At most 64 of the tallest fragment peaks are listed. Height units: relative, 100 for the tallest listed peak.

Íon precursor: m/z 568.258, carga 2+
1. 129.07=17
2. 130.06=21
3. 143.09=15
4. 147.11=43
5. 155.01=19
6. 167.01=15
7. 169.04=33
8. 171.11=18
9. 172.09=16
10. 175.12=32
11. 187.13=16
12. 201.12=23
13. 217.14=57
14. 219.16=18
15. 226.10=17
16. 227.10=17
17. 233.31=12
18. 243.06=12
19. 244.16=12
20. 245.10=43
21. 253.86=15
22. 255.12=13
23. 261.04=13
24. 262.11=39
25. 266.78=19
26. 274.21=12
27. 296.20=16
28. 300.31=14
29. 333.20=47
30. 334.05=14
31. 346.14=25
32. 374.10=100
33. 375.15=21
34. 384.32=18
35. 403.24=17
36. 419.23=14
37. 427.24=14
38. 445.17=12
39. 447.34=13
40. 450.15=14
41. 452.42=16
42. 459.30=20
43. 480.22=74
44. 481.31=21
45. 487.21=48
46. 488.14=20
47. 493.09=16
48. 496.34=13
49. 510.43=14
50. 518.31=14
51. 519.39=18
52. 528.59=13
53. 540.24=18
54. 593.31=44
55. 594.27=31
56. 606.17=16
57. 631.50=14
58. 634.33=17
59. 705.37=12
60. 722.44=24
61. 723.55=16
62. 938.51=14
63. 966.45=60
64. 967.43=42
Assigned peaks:
y1 +K: 147.11
y2 +D: 262.11
y3 +A: 333.20
y4 +F: 480.22
y5 +L: 593.31
y6 +E: 722.44
y1-H2O: 129.07
y1-NH3: 130.06
y2-H2O: 244.16
y2-NH3: 245.10
y8-H3PO4: 938.51
b2-H3PO4: 169.04
b4-H3PO4: 445.17
b6-H3PO4 or y6-NH3: 705.37
prec-H3PO4 2+: 519.39
y4 M+1: 481.31
Putative peptide: VS[Phospho]FELFADK 0.99
Protein: Peptidyl-prolyl cis-trans isomerase A (Ppia, P17742)
Residues: 20-28
Protein's organism: Mus musculus
Residues the ladder does not order: V1-F3

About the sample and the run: The biological source of the sample is Mus musculus. Instrument = Orbitrap Fusion Lumos. Expect fragment mass errors of up to 0.5 m/z.